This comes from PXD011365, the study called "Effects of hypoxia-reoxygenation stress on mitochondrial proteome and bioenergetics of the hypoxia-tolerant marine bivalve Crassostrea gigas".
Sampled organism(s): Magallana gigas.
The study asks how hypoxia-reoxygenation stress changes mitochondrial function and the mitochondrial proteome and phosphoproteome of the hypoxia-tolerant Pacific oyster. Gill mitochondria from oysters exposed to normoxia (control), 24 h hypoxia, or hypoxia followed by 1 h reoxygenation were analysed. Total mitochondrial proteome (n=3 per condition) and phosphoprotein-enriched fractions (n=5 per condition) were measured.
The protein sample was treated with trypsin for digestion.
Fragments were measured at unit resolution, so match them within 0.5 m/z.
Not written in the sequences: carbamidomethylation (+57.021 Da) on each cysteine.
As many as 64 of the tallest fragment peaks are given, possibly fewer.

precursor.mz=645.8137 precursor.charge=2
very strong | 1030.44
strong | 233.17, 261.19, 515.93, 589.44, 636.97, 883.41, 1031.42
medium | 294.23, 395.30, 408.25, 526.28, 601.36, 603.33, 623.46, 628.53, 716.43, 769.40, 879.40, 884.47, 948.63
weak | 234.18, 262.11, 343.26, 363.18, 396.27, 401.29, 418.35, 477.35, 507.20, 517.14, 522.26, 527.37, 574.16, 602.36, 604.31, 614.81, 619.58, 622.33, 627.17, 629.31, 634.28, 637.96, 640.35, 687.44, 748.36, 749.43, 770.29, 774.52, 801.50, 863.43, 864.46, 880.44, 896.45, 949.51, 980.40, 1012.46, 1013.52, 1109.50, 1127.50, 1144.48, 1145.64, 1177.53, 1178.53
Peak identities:
ion	m/z
y2 +FK	294.23
y3 +T	395.30
y4 +M	526.28
y5 +N	640.35
y6 +E	769.40
y7 +N	883.41
y8 +F	1030.44
y8++	515.93
y9 +F	1177.53
y9++	589.44
b2 +LF	261.19
b3 +F	408.25
b4 +N	522.26
b7 +ENM	896.45
b9 +TF	1144.48
y5-H2O	622.33
y8-H2O	1012.46
y8-NH3	1013.52
b5-NH3	634.28
b6-NH3	748.36
b7-NH3	879.40
b8-NH3	980.40
b9-NH3	1127.50
a2	233.17
y5-NH3 or a5	623.46
p-H2O++	636.97
y3 13C	396.27
y4 13C	527.37
y6 13C	770.29
b7-NH3 13C	880.44
y7 13C	884.47
y8 13C	1031.42
b9 13C	1145.64
y9 13C	1178.53
Candidate peptides:
1. LFFNENMTFK [99%]
Mods: none
Chemical formula: C61H87N13O16S
Theoretical neutral mass: 1289.6114 Da
Error: +1.1 ppm
Backbone bonds with an ion: 9 of 9
Neutral mass: 1289.613 Da
Residues the ladder does not order: none